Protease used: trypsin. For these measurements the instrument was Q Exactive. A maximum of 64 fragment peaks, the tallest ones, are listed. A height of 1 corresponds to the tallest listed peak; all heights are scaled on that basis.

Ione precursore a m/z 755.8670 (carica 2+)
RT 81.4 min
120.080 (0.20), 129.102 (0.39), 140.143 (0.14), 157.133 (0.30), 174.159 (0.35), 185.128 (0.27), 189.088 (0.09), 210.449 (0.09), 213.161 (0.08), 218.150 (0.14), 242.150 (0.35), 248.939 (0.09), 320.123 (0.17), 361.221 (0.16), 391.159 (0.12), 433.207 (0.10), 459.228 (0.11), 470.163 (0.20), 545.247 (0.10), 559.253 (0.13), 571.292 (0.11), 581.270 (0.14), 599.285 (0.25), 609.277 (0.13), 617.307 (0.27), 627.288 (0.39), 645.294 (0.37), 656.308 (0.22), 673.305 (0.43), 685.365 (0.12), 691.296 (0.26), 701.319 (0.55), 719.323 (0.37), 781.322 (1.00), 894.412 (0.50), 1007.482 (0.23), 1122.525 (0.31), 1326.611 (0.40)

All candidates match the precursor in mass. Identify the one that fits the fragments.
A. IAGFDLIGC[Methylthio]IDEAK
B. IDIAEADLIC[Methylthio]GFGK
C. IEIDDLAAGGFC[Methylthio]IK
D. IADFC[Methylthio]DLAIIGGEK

IAGFDLIGC[Methylthio]IDEAK (A). The b and y ions that match come to 9 for A, 0 for B, 0 for C and 2 for D.

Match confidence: 99%
Ions assigned: y2 = 218.150, y7 = 781.322, y7++ = 391.159, y8 = 894.412, y9 = 1007.482, y10 = 1122.525, y12 = 1326.611, b2 = 185.128, b3 = 242.150, y1-H2O = 129.102, a2 = 157.133, internal-GFD = 320.123, internal-GFDL = 433.207, imm F = 120.080